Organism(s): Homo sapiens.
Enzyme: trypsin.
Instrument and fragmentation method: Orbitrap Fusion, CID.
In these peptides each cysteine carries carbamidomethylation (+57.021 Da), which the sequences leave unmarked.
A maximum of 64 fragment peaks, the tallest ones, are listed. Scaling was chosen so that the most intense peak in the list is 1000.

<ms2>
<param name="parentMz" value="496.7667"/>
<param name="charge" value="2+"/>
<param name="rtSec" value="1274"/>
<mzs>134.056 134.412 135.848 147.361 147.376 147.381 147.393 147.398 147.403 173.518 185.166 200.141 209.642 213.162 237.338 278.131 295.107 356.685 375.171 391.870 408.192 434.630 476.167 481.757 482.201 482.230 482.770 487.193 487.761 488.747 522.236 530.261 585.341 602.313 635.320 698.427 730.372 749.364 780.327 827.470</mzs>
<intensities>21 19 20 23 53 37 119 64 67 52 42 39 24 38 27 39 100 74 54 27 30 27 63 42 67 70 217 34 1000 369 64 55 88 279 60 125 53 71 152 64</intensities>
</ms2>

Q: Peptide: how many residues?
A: It contains 8 residues.

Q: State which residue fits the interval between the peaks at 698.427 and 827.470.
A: The residue mass of glutamate (E) is 129.043, which matches the gap of 129.043.

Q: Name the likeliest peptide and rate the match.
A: [Formyl]-HELNINPK, probable

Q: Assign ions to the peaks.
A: 585.341: y5; 698.427: y6; 827.470: y7; 295.107: b2; 408.192: b3; 522.236: b4; 635.320: b5; 749.364: b6; 487.761: prec-18^2

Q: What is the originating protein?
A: Prolyl 3-hydroxylase 2 (P3H2, Q8IVL5), residues 698 to 705.